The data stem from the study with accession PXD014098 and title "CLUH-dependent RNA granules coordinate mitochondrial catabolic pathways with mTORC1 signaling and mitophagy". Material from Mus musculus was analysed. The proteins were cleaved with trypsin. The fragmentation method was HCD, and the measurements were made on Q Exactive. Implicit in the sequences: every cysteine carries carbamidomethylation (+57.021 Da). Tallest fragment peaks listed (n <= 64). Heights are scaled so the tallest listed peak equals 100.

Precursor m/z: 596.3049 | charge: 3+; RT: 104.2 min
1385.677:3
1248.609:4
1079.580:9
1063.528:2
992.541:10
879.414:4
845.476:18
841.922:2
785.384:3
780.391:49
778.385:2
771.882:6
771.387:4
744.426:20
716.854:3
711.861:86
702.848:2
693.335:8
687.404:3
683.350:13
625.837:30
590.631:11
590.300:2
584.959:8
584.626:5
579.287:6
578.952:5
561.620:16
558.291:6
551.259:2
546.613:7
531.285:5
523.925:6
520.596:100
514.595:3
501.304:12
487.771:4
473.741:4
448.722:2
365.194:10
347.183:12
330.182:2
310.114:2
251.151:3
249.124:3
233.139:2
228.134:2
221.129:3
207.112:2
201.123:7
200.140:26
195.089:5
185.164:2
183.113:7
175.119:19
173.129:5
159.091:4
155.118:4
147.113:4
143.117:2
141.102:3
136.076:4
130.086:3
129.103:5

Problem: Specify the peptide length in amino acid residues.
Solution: 15 residues.

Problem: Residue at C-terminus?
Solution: R (arginine).

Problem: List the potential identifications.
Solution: NLHGDGIALWYTRDR - almost certain

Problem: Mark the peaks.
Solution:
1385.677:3 ?
1248.609:4 ?
1079.580:9 ?
1063.528:2 y(8)-17
992.541:10 ?
879.414:4 y(6)-17
845.476:18 ?
841.922:2 ?
785.384:3 ?
780.391:49 y(13)^2
778.385:2 b(8)
771.882:6 y(13)-17^2
771.387:4 y(13)-18^2
744.426:20 ?
716.854:3 ?
711.861:86 y(12)^2
702.848:2 ?
693.335:8 y(5)-17
687.404:3 ?
683.350:13 y(11)^2
625.837:30 y(10)^2
590.631:11 prec-17^3
590.300:2 prec-18^3
584.959:8 ?
584.626:5 ?
579.287:6 ?
578.952:5 ?
561.620:16 ?
558.291:6 y(14)^3
551.259:2 ?
546.613:7 ?
531.285:5 ?
523.925:6 ?
520.596:100 y(13)^3
514.595:3 ?
501.304:12 ?
487.771:4 ?
473.741:4 ?
448.722:2 y(6)^2
365.194:10 b(3)
347.183:12 b(3)-18
330.182:2 ?
310.114:2 internal HGD
251.151:3 internal LH
249.124:3 ?
233.139:2 ?
228.134:2 b(2)
221.129:3 ?
207.112:2 ?
201.123:7 ?
200.140:26 a(2)
195.089:5 internal HG
185.164:2 ?
183.113:7 ?
175.119:19 y(1)
173.129:5 ?
159.091:4 immonium W
155.118:4 ?
147.113:4 ?
143.117:2 ?
141.102:3 ?
136.076:4 immonium Y
130.086:3 ?
129.103:5 ?
Likely interfering peptide: ISFTGSVPTGVK (2+), giving 147.113 y(1) | 201.123 b(2) | 501.304 y(5) | 687.404 y(7) | 744.426 y(8) | 845.476 y(9) | 992.541 y(10) | 1079.580 y(11)